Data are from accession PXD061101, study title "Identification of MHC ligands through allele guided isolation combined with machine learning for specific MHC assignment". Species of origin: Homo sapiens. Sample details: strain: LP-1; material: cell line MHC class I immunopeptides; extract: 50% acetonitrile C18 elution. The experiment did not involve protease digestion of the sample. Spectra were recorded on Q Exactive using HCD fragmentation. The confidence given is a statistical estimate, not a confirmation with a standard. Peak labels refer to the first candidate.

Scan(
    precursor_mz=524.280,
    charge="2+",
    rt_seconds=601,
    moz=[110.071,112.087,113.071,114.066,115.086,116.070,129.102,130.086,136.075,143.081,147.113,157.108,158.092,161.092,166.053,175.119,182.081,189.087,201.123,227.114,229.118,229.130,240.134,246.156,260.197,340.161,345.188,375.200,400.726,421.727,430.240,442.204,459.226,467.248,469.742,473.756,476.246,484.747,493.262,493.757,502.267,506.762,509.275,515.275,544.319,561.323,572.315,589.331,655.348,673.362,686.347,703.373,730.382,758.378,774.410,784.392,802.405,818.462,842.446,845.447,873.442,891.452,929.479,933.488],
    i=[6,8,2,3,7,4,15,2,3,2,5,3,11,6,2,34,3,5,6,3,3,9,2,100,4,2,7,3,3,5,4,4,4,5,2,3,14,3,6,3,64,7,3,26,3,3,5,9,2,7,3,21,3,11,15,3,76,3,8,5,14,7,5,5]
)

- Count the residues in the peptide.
  9 residues long.

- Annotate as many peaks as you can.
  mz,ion
175.119,y1 +R
246.156,y2 +A
375.200,y3 +E
476.246,y4 +T
589.331,y5 +I
703.373,y6 +N
430.240,y7++ +R
473.756,y8++ +S
189.087,b2 +TS
345.188,b3 +R
459.226,b4 +N
572.315,b5 +I
673.362,b6 +T
802.405,b7 +E
873.442,b8 +A
157.108,y1-H2O
158.092,y1-NH3
229.130,y2-NH3
686.347,y6-NH3
842.446,y7-NH3
421.727,y7-NH3++
929.479,y8-NH3
442.204,b4-NH3
655.348,b6-H2O
784.392,b7-H2O
161.092,a2
544.319,a5
774.410,a7
845.447,a8
515.275,parent-H2O++
112.087,R-NH3 immonium

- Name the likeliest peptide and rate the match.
  - TSRNITEAR - 0.99

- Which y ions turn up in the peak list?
  y1, y2, y3, y4, y5, y6, y7 and y8.

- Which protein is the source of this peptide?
  TIMELESS-interacting protein (TIPIN, Q9BVW5), residues 293 to 301.

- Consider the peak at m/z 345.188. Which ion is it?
  m/z 345.188 is assigned as b3, that is, the first 3 residues (TSR), charge 1+.

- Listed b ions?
  b2, b3, b4, b5, b6, b7 and b8.